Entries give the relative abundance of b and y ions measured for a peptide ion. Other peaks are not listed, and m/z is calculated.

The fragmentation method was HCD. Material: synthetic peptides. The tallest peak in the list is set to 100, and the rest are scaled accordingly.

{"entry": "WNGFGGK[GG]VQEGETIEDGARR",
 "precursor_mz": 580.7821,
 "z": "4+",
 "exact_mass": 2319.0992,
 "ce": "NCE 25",
 "mz": [175.119,230.143,301.130,358.151,454.220,459.244,487.243,523.765,552.276,567.955,574.306,586.962,605.970,616.797,654.992,674.000,680.826,712.014,730.360,861.400,908.451],
 "ab": [3,8,14,6,9,10,10,7,53,5,7,10,38,62,20,100,59,42,34,4,14],
 "label": ["y1","y4²⁺","b2","b3","y12³⁺","y8²⁺","y13³⁺","y9²⁺","y10²⁺","y14³⁺","y5","y15³⁺","y16³⁺","y11²⁺","y17³⁺","y18³⁺","y12²⁺","y19³⁺","y13²⁺","b7","y16²⁺"]}

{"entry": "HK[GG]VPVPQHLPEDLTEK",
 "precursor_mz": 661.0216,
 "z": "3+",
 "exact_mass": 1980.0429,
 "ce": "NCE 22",
 "mz": [147.113,380.204,450.756,479.272,490.287,519.286,541.280,575.828,576.325,605.314,653.836,675.394,746.389,751.896,801.430,831.409,900.505,917.976,922.499,944.494,1081.552],
 "ab": [7,10,10,10,6,50,12,82,53,6,36,27,17,11,16,100,12,11,7,22,14],
 "label": ["y1","b2","b7²⁺","b3","y4","b8²⁺","y9²⁺","b9²⁺","b4","y5","y11²⁺","b5","b12²⁺","y13²⁺","y14²⁺","y7","b7","b15²⁺","y15²⁺","y8","y9"]}

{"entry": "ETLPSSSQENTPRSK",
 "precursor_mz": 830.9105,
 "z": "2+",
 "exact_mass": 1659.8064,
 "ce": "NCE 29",
 "mz": [231.098,234.145,344.182,487.299,567.281,588.346,610.797,659.323,702.389,715.865,959.490,1046.522,1133.555,1220.587,1317.639],
 "ab": [12,1,2,16,3,5,4,100,7,18,6,7,10,10,44],
 "label": ["b2","y2","b3","y4","y10²⁺","y5","y11²⁺","y12²⁺","y6","y13²⁺","y8","y9","y10","y11","y12"]}

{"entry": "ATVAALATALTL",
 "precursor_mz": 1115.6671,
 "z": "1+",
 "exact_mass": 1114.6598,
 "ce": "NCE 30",
 "mz": [173.092,233.150,272.160,343.198,414.235,527.319,598.356,699.404,770.441,883.525,984.572],
 "ab": [9,8,18,60,100,88,69,40,22,8,5],
 "label": ["b2","y2","b3","b4","b5","b6","b7","b8","b9","b10","b11"]}

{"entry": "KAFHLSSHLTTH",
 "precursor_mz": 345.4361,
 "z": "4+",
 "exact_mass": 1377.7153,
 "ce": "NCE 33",
 "mz": [156.077,236.132,242.637,257.124,304.661,344.846,348.177,358.172,391.693,393.868,417.547,448.235,471.256,484.267,516.765,608.315,695.347,782.379],
 "ab": [100,2,1,17,16,16,7,18,9,3,2,5,8,2,3,2,1,3],
 "label": ["y1","y4²⁺","b4²⁺","y2","y5²⁺","y9³⁺","y6²⁺","y3","y7²⁺","y10³⁺","y11³⁺","y8²⁺","y4","b4","y9²⁺","y5","y6","y7"]}

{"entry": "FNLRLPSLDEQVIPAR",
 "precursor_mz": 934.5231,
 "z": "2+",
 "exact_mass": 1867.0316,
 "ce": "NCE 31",
 "mz": [175.119,262.119,343.209,375.203,456.293,528.795,531.304,555.361,593.317,612.833,644.388,657.346,683.420,706.880,747.425,803.967,812.462,927.489,941.557,1040.573,1056.584,1127.605,1185.626,1224.658,1313.685,1337.742,1412.753,1525.837,1693.927],
 "ab": [38,30,48,8,10,5,35,2,8,2,15,15,22,8,5,10,100,12,8,5,80,5,15,85,10,32,12,25,8],
 "label": ["y1","b2","y3","b3","y4","b9²⁺","b4","y5","b10²⁺","y11²⁺","b5","b11²⁺","y6","b12²⁺","y13²⁺","y14²⁺","y7","y8","b8","y9","b9","y10","b10","y11","b11","y12","b12","b13","b15"]}